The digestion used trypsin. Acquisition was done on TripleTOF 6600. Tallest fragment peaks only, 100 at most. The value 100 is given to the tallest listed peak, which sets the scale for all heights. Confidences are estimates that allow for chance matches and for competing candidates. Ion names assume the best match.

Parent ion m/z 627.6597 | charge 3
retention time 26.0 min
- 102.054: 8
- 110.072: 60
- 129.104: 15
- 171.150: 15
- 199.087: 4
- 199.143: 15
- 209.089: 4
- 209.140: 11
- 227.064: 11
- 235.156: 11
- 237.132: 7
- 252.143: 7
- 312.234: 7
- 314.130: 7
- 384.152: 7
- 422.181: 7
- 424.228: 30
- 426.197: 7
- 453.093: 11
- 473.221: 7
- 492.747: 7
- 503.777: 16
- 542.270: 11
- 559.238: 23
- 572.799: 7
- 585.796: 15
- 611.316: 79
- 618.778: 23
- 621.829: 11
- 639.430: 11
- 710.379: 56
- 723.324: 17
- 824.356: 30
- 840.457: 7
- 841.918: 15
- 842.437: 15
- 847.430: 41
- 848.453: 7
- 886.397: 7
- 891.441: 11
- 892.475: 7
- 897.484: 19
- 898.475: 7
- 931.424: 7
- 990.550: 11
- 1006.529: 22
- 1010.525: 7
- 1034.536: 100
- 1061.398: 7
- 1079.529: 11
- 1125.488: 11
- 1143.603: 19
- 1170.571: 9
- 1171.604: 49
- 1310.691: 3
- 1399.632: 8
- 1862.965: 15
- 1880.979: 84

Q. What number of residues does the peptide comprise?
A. Number of residues: 16.

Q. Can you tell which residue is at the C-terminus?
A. That is arginine (R).

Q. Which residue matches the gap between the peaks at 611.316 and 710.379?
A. The step is 99.063; valine (V) has residue mass 99.068 and matches it.

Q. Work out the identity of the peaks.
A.
  611.316 y5
  710.379 y6
  847.430 y7
  424.228 y7++
  492.747 y8++
  1170.571 y10
  585.796 y10++
  841.918 y14++
  891.441 y15++
  199.143 b2
  312.234 b3
  840.457 b7
  897.484 b8
  1034.536 b9
  1171.604 b10
  171.150 a2
  1143.603 a10
  1880.979 precursor
  102.054 imm(E)
  110.072 imm(H)

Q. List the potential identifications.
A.
  VVIQRDEGHHVAYTTR	confident

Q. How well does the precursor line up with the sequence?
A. Taking 627.6624 as the calculated m/z, the error equals -4.3 ppm.

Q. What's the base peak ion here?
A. The peak at m/z 1034.536 is the ion b9, which here means the first 9 residues (VVIQRDEGH), charge 1+.

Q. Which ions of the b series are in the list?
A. b2, b3, b7, b8, b9 and b10.

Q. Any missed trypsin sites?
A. missed=1; after R5.